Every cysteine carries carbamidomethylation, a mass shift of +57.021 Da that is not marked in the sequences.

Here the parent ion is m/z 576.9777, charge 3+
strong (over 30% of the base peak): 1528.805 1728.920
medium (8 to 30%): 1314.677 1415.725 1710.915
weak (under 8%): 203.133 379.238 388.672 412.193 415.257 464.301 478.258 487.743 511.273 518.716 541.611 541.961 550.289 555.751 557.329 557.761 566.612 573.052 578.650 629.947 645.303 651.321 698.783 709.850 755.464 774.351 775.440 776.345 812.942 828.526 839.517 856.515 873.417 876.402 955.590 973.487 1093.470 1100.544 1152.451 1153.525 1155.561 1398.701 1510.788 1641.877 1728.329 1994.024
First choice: SLLTK(+86.04)QVVEMETHK
How sure: fairly confident, 90%
Formula: C75H129N19O25S
Matched intensity: 78%
Backbone bonds with an ion: 8 of 13
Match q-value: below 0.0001
Neutral mass: 1727.911 Da
Peak annotations: b4 (415.257), int LTK(+86.04)Q (557.329), y5 (645.303), y6 (774.351), y13-17(2+) (812.942), a7 (828.526), b7 (856.515), y7 (873.417), b8 (955.590), y9 (1100.544), y10 (1314.677), y11-17 (1398.701), y11 (1415.725), y12-18 (1510.788), y12 (1528.805), y13 (1641.877), p (1728.920)

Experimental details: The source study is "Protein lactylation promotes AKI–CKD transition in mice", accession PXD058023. The sample analysed here came from Mus musculus. Recorded for this sample: material: kidney. The enzyme used for digestion was trypsin. Mass spectrometer: timsTOF Pro. The peak lists were processed by MaxQuant, which moves fragments of known charge to their 1+ m/z.